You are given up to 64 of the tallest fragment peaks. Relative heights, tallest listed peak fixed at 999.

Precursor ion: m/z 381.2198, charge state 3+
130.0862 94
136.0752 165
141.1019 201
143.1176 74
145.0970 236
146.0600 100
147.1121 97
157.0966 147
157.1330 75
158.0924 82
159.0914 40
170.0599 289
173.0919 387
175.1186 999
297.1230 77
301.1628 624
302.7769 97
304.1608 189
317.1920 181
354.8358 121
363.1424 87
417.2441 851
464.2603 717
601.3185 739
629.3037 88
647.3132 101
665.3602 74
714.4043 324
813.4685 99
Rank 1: GVTAVIHFAAR (99%)
Modifications: none
Monoisotopic mass: 1140.6404 Da
Matched intensity: 62%
Bonds covered: 7 of 10
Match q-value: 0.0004
Observed mass: 1140.638 Da
Matched peaks:
175.1186: y1
317.1920: y3
464.2603: y4
601.3185: y5
301.1628: y5²⁺
714.4043: y6
813.4685: y7
157.0966: b2
158.0924: y1-NH3
145.0970: TA-CO internal
173.0919: TA internal

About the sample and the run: Recorded for this sample: organism: Homo sapiens (ancient); material: dental calculus; extract: demineralized, SP3 protein extraction. enzyme=trypsin. Source instrument: Q Exactive.